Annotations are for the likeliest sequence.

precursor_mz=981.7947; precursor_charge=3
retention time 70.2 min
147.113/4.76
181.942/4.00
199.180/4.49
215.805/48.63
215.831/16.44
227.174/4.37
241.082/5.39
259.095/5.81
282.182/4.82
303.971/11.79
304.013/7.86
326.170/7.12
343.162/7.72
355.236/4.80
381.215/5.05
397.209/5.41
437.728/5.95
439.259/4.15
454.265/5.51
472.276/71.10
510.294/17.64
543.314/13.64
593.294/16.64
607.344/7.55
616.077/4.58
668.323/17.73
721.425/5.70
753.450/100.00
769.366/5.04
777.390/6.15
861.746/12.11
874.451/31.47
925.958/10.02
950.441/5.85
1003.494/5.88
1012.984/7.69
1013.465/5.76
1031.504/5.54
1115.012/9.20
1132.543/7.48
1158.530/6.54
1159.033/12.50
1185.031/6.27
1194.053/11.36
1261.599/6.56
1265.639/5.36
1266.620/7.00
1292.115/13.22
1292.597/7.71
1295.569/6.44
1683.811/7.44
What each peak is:
y1 +K: 147.113
y3 +FS: 381.215
y5 +PD: 593.294
y9: 1031.504
y11 +SF: 1265.639
y18(2+): 925.958
y20(2+) +SS: 1012.984
y22(2+) +GM[+15.9949]: 1115.012
y23(2+) +S: 1158.530
y24(2+) +A: 1194.053
y26(2+) +PV: 1292.115
y24-H2O(2+): 1185.031
b4-H2O: 343.162
y23(2+) iso1: 1159.033
Top candidate: VSSSPVASGM[+15.9949]SSPSGGSTVSFSHTLPDFSK [0.90]
PTMs: oxidation on M10; Monoisotopic mass: 2942.3604 Da; Protein match: Tensin-1 (TNS1, Q9GLM4); Protein positions: 1558-1587; Organism: Bos taurus; Observed mass: 2942.362 Da

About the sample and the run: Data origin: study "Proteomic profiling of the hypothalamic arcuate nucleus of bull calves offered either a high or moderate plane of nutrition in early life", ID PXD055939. The sample originates from Bos taurus. The sample: material: hypothalamic arcuate nucleus. The digesting enzyme was trypsin. Run on Q Exactive HF, fragmented with HCD.